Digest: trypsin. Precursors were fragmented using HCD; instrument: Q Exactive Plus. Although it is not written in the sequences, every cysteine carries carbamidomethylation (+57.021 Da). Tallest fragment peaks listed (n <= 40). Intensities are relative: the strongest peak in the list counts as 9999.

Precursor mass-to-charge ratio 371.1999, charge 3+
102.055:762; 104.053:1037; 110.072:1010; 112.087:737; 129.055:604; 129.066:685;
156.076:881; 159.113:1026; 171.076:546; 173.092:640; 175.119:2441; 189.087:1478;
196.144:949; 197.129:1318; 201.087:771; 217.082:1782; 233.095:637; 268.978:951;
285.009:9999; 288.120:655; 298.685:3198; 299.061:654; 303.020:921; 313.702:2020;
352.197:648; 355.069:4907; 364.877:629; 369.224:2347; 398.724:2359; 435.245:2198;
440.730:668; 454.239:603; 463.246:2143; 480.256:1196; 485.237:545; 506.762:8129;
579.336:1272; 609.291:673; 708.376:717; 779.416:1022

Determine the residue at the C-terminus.
R = arginine.

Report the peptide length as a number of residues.
A total of 10 residues.

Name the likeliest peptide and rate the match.
VSEAEARPPR (0.99)

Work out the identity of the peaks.
y9^2	506.762
y5^2	298.685
y1	175.119
y7^2	398.724
y3	369.224
y8^2	463.246
y5-17	579.336
a2	159.113
y7-17	779.416
immonium E	102.055
immonium R-17	112.087
y6-17	708.376
int(SEA)	288.120
y3-17	352.197
y8-18^2	454.239

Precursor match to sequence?
The error is -0.3 ppm relative to the theoretical m/z of 371.2000.

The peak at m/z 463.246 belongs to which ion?
m/z 463.246 is y8^2: the last 8 residues (EAEARPPR), charge 2+.

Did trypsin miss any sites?
No.